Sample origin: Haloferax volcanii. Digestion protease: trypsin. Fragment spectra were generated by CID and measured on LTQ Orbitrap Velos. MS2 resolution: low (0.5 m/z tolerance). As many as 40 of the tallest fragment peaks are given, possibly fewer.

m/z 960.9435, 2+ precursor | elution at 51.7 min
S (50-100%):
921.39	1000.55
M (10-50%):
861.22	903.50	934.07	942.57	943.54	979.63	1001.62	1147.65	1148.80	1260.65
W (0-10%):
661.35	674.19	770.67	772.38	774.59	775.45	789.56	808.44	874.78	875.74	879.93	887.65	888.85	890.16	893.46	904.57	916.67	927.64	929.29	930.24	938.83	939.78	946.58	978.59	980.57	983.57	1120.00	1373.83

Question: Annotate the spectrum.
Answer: 661.35 = b6, 772.38 = y7-NH3, 774.59 = b7, 789.56 = y7, 861.22 = y15^2, 893.46 = a8, 903.50 = y8, 904.57 = y8 M+1, 921.39 = b8, 983.57 = y9-NH3, 1000.55 = y9, 1001.62 = y9 M+1, 1147.65 = y10, 1148.80 = y10 M+1, 1260.65 = y11, 1373.83 = y12

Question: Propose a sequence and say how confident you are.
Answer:
1) AEMSEILM(ox)PNDTNNLGR (confident, 99%)

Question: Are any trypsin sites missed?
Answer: No, none.

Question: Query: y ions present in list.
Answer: y7, y8, y9, y10, y11, y12 and y15.

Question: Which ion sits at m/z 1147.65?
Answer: The peak at m/z 1147.65 is assigned to y10, which represents the last 10 residues (MPNDTNNLGR), charge 1+.

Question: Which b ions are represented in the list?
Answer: b6, b7 and b8.